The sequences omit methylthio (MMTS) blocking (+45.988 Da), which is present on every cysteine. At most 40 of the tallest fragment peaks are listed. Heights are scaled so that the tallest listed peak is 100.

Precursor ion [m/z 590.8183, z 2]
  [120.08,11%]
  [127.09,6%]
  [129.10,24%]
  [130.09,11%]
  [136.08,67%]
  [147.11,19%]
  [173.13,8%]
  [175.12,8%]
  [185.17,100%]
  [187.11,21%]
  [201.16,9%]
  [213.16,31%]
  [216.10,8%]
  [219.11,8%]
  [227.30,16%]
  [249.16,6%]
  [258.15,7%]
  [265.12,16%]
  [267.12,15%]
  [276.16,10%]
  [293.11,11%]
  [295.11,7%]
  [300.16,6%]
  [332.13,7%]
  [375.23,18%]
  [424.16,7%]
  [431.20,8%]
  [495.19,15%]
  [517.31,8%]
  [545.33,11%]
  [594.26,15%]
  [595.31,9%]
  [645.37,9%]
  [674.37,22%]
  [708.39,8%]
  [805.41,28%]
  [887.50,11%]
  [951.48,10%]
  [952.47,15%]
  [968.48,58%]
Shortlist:
* VIYMEAVVEK, high
Mass error: +0.9 ppm
Intensity explained: 69%
Backbone bonds with an ion: 7 of 9
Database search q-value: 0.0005
Residues the ladder does not order: V1-I2, A6-V7
Explained peaks:
  [120.08,11%] [?]
  [127.09,6%] [?]
  [129.10,24%] [y1-H2O]
  [130.09,11%] [y1-NH3]
  [136.08,67%] [imm Y]
  [147.11,19%] [y1]
  [173.13,8%] [?]
  [175.12,8%] [?]
  [185.17,100%] [a2]
  [187.11,21%] [?]
  [201.16,9%] [?]
  [213.16,31%] [b2]
  [216.10,8%] [?]
  [219.11,8%] [?]
  [227.30,16%] [?]
  [249.16,6%] [?]
  [258.15,7%] [y2-H2O]
  [265.12,16%] [?]
  [267.12,15%] [int(YM-CO)]
  [276.16,10%] [y2]
  [293.11,11%] [?]
  [295.11,7%] [int(YM)]
  [300.16,6%] [int(EAV)]
  [332.13,7%] [int(MEA)]
  [375.23,18%] [y3]
  [424.16,7%] [int(YME)]
  [431.20,8%] [int(MEAV)]
  [495.19,15%] [int(YMEA)]
  [517.31,8%] [?]
  [545.33,11%] [y5]
  [594.26,15%] [?]
  [595.31,9%] [?]
  [645.37,9%] [?]
  [674.37,22%] [y6]
  [708.39,8%] [?]
  [805.41,28%] [y7]
  [887.50,11%] [?]
  [951.48,10%] [?]
  [952.47,15%] [?]
  [968.48,58%] [y8]

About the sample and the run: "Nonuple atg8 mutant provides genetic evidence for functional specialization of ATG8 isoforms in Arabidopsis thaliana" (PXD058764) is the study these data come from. The sample was prepared from Arabidopsis thaliana. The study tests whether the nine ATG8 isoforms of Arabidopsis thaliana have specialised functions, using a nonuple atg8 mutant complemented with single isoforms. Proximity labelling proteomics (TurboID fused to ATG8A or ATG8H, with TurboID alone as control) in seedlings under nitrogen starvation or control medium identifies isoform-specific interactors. The sample: strain: Col-0; material: seedlings, 7-day-old; extract: streptavidin pull-down of biotinylated proteins, on-bead trypsin digest. Proteolysis: trypsin. Peptides were fragmented with HCD and the spectra were recorded on Orbitrap Exploris 480.